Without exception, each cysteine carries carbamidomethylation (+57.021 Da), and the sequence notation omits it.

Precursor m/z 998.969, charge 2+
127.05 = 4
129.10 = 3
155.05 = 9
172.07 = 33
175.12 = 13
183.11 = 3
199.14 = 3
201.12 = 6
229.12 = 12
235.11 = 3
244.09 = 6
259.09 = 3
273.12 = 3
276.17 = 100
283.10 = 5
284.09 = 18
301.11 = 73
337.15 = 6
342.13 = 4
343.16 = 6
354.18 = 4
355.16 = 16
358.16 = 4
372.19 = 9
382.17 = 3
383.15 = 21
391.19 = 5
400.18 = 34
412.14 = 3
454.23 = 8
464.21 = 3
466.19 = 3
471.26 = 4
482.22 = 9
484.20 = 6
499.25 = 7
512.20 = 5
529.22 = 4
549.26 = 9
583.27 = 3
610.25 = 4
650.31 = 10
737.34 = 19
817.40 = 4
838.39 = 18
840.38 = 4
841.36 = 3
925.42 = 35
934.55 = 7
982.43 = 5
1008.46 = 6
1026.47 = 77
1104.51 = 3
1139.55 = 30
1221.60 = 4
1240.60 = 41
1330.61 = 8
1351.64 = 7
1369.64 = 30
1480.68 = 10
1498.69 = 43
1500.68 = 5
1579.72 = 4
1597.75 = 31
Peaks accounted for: 155.05 (b2-NH3), 172.07 (b2), 175.12 (y1), 199.14 (internal VV), 201.12 (internal EV-CO), 229.12 (internal EV), 244.09 (internal NE), 259.09 (internal EE), 273.12 (a3), 276.17 (y2), 283.10 (b3-H2O), 284.09 (b3-NH3), 301.11 (b3), 343.16 (internal NEV), 358.16 (internal VEE), 372.19 (a4), 382.17 (b4-H2O), 383.15 (b4-NH3), 391.19 (y3), 400.18 (b4), 471.26 (a5), 482.22 (b5-NH3), 499.25 (b5), 549.26 (y5), 650.31 (y6), 737.34 (y7), 838.39 (y8), 840.38 (b8-H2O), 841.36 (b8-NH3), 925.42 (y9), 1008.46 (y10-H2O), 1026.47 (y10), 1139.55 (y11), 1240.60 (y12), 1330.61 (b13-NH3), 1351.64 (y13-H2O), 1369.64 (y13), 1480.68 (y14-H2O), 1498.69 (y14), 1597.75 (y15)
Proposed sequence: GNEVVEETITSTSTGTDTR, 99%
Modifications: none; Molecular formula: C79H133N23O37; Calculated monoisotopic mass: 1995.9233 Da; Bonds covered: 16 of 18; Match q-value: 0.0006; Protein match: Uncharacterized protein LOC118269890 (LOC118269890, A0A9R0D5X0); Location: 198-216; Protein's organism: Spodoptera frugiperda

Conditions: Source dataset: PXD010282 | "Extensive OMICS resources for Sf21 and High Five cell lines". Species in the dataset: Spodoptera frugiperda and Trichoplusia ni. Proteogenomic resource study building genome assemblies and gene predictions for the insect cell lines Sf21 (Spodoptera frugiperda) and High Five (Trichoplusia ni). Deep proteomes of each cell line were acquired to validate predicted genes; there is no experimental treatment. Conditions of this sample: strain: Sf21; material: cells; extract: tryptic peptides, high pH reversed-phase prefractionated; method: MaxQuant Andromeda peak list, HCD FTMS. The digesting enzyme was trypsin. Fragments with a clear isotope pattern were recalculated as singly charged ions.